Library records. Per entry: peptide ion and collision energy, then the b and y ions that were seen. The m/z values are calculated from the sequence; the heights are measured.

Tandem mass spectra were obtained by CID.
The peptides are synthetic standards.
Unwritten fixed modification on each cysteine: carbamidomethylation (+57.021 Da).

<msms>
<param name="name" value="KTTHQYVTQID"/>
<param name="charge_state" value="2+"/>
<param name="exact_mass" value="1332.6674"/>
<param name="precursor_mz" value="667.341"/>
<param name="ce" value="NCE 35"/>
<mz_values>230.150 247.129 429.727 468.257 476.235 480.251 544.280 575.304 596.315 600.822 603.293 738.367 759.378 858.447 866.425 959.495 1003.484 1087.553</mz_values>
<intensity_values>30 20 10 50 40 20 450 20 120 999 20 30 50 200 30 70 10 80</intensity_values>
<assignment>"b2" "y2" "b7^2+" "b4" "y4" "b8^2+" "b9^2+" "y5" "b5" "b10^2+" "y10^2+" "y6" "b6" "b7" "y7" "b8" "y8" "b9"</assignment>
</msms>

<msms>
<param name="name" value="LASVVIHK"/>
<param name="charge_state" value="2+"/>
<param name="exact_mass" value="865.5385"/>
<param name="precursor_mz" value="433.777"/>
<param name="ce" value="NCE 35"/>
<mz_values>147.113 185.128 272.160 284.172 341.716 360.724 371.229 377.235 397.256 470.297 496.324 583.381 595.393 682.425 720.440 753.462</mz_values>
<intensity_values>60 300 60 60 440 10 20 220 130 30 280 20 130 999 120 130</intensity_values>
<assignment>"y1" "b2" "b3" "y2" "y6^2+" "b7^2+" "b4" "y7^2+" "y3" "b5" "y4" "b6" "y5" "y6" "b7" "y7"</assignment>
</msms>

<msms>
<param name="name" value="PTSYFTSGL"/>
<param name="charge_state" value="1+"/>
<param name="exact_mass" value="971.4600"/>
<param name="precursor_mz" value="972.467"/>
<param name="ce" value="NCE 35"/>
<mz_values>286.140 377.203 449.203 524.271 596.271 687.335 697.319 774.367 784.351 841.373 875.415</mz_values>
<intensity_values>57 170 320 415 999 415 848 189 698 622 75</intensity_values>
<assignment>"b3" "y4" "b4" "y5" "b5" "y6" "b6" "y7" "b7" "b8" "y8"</assignment>
</msms>